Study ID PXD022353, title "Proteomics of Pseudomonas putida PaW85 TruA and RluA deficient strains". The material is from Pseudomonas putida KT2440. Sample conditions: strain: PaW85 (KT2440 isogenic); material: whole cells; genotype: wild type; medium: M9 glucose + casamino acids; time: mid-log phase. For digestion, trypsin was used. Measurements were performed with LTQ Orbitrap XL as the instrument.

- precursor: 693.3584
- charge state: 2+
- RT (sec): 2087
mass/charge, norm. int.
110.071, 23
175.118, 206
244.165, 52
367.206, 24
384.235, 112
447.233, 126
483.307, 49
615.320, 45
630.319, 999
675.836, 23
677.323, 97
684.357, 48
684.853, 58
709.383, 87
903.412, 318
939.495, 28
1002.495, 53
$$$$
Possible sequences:
1. VQRVPETESQGR (highly likely, 90%)
Mass error: -2.6 ppm
Matched intensity: 48%
Backbone bonds with an ion: 5 of 11
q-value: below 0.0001
Protein: Peptide chain release factor 1 (prfA, Q88PW5)
Organism: Pseudomonas putida
Precursor neutral mass: 1384.702 Da
Residues whose order the peaks leave open: V1-R3, P5-E6, T7-E8, S9-G11
Peaks accounted for:
mz,ion
175.118,y1
367.206,b3-NH3
384.235,b3
447.233,y4
483.307,b4
677.323,y6
684.357,prec-H2O²⁺
684.853,prec-NH3²⁺
903.412,y8
939.495,b8
1002.495,y9